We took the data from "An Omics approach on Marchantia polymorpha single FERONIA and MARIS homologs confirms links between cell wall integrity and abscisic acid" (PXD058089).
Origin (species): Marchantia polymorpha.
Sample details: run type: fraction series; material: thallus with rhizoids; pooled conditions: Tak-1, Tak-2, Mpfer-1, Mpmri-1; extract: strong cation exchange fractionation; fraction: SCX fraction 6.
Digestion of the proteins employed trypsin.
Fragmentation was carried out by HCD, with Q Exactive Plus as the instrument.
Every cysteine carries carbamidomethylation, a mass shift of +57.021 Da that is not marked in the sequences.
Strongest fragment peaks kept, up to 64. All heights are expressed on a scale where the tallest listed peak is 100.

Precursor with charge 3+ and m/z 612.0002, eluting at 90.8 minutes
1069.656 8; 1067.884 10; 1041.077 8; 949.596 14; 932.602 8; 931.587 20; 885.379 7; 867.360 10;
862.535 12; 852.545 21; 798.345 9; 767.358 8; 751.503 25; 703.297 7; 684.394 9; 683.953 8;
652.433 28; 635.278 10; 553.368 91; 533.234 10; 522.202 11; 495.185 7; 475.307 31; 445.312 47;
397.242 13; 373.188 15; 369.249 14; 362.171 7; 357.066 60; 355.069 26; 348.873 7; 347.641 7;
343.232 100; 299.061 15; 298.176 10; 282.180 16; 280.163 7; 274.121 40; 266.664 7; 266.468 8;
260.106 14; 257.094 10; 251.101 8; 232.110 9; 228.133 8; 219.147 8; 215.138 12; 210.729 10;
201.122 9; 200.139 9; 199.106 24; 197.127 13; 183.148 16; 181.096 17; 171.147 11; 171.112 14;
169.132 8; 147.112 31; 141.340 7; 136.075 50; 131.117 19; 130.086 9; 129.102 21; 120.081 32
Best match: ICVFDYSPTVVPIPVK - 0.99
Chemical formula: C87H136N18O23S
Calculated mass: 1832.9746 Da
Share of listed intensity explained: 64%
Order not shown by the fragments: I1-C2, F4-D5, P12-I13, P14-V15
Matched peaks: 343.232 y(3) | 553.368 y(5) | 136.075 Y immonium | 274.121 b(2) | 120.081 F immonium | 475.307 y(9)++ | 147.112 y(1) | 652.433 y(6) | 751.503 y(7) | 199.106 int. PT | 129.102 y(1)-H2O | 852.545 y(8) | 931.587 y(9)-H2O | 181.096 int. PT-H2O | 373.188 b(3) | 171.112 int. PT-CO | 260.106 int. CV | 949.596 y(9) | 197.127 int. VP | 397.242 int. PTVV | 522.202 int. CVFD | 635.278 b(5) | 867.360 b(7)-H2O | 298.176 int. PTV | 798.345 b(6) | 201.122 int. TV | 232.110 int. CV-CO | 130.086 y(1)-NH3 | 169.132 int. VP-CO | 251.101 int. YS | 362.171 int. VFD | 885.379 b(7) | 280.163 int. PTV-H2O